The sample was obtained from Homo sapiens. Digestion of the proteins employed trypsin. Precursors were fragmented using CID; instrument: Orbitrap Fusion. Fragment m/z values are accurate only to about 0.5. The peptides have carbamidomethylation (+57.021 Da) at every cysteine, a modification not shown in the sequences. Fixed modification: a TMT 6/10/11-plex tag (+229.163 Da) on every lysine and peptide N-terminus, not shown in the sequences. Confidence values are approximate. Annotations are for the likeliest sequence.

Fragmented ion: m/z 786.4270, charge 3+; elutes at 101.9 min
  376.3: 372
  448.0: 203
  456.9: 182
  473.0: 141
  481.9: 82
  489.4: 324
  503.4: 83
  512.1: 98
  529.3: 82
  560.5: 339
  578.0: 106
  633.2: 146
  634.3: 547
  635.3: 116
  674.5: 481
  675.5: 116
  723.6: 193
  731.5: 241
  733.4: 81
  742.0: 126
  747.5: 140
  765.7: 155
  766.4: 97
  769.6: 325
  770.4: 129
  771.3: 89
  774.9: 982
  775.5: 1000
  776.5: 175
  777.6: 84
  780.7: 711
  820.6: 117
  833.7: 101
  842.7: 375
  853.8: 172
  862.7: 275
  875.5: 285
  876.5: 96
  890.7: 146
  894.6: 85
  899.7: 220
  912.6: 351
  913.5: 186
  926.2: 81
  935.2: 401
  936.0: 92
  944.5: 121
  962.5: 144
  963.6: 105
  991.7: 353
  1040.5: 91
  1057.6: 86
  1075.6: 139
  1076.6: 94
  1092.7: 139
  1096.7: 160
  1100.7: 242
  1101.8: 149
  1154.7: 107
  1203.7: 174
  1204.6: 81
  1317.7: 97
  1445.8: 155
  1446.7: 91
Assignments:
y1 376.3
y2 489.4
y3 560.5
y4 674.5
y5 775.5
y6 912.6
y6^2 456.9
y8 1154.7
y8^2 578.0
y11^2 742.0
y13^2 862.7
b4 634.3
b5 747.5
b6 875.5
b7 962.5
b8 1075.6
b9 1203.7
b10 1317.7
b11 1445.8
b11^2 723.6
b13^2 842.7
b14^2 899.7
b15^2 935.2
b16^2 991.7
b7-H2O 944.5
b8-H2O 1057.6
b13-H2O^2 833.7
b14-H2O^2 890.7
b15-H2O^2 926.2
p-H2O^3 780.7
b4 13C 635.3
y4 13C 675.5
y5 13C 776.5
b6 13C 876.5
y6 13C 913.5
b8 13C 1076.6
b9 13C 1204.6
b11 13C 1446.7
Best candidate: AMSDLQSLQNQHTNALK 99%
Modified residues: only the fixed ones; Chemical formula: C94[13C]8H171N27[15N]2O32S; Calculated monoisotopic mass: 2356.2575 Da; Bond coverage: 13 of 16; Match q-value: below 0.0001; Residues whose order the peaks leave open: A1-D4